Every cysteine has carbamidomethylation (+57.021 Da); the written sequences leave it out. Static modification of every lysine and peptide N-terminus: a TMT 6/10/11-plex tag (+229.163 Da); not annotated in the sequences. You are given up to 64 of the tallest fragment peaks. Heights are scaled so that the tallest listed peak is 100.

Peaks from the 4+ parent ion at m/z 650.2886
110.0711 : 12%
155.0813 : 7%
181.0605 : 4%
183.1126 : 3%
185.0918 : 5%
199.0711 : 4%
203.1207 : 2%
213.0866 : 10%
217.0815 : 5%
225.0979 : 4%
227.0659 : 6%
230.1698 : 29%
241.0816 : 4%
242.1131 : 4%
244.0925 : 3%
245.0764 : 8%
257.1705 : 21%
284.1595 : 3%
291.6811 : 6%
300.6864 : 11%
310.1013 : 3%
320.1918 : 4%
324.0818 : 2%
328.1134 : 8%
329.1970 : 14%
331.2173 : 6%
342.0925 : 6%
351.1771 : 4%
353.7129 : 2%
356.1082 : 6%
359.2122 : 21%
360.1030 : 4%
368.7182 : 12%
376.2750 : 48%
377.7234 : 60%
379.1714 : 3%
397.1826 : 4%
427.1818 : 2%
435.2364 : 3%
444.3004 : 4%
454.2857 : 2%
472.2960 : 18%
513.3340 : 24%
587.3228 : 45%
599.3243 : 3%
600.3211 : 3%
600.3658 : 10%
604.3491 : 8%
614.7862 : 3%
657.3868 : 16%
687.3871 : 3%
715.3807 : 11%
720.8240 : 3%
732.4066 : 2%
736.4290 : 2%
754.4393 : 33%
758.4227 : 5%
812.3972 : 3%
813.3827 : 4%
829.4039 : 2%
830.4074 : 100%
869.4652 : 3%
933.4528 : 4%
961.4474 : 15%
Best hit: ELDQDMVT[Phospho]EDEDDPGSHK
Est. probability: 0.99
Could also be: none
Mods: phosphorylation on T8
Elemental formula: C98[13C]8H167N24[15N]2O45PS
Monoisotopic mass: 2597.1246 Da
Intensity explained: 91%
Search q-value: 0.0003
Neutral mass: 2597.125 Da
Fragment annotation: immonium H = 110.07 | PG internal = 155.08 | DP-CO internal = 185.09 | DP internal = 213.09 | ED-CO internal = 217.08 | SH internal = 225.10 | ED-H2O internal = 227.07 | cleaved tag = 230.17 | PGS internal = 242.11 | DQ internal = 244.09 | ED internal = 245.08 | y2^2+ = 257.17 | y3-H2O^2+ = 291.68 | y3^2+ = 300.69 | y4-H2O^2+ = 320.19 | DDP internal = 328.11 | y4^2+ = 329.20 | a1 = 331.22 | DED-H2O internal = 342.09 | b1 = 359.21 | DED internal = 360.10 | y5-H2O^2+ = 368.72 | y1 = 376.28 | y5^2+ = 377.72 | PGSH internal = 379.17 | y6^2+ = 435.24 | a2 = 444.30 | b2-H2O = 454.29 | b2 = 472.30 | y2 = 513.33 | b3 = 587.32 | y3 = 600.37 | y9^2+ = 614.79 | y4 = 657.39 | a4 = 687.39 | b4 = 715.38 | y11-H3PO4^2+ = 720.82 | y5-H2O = 736.43 | y5 = 754.44 | b5-H2O = 812.40 | b5-NH3 = 813.38 | b5 = 830.41 | y6 = 869.47 | a6 = 933.45 | b6 = 961.45

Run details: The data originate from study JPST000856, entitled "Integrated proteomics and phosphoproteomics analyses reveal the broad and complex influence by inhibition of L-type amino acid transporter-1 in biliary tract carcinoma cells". The analysed material came from Homo sapiens. Sample details: strain: KKU-055; material: biliary tract cancer cells; extract: IMAC phosphopeptide enrichment. Digest: trypsin. Measured on Q Exactive.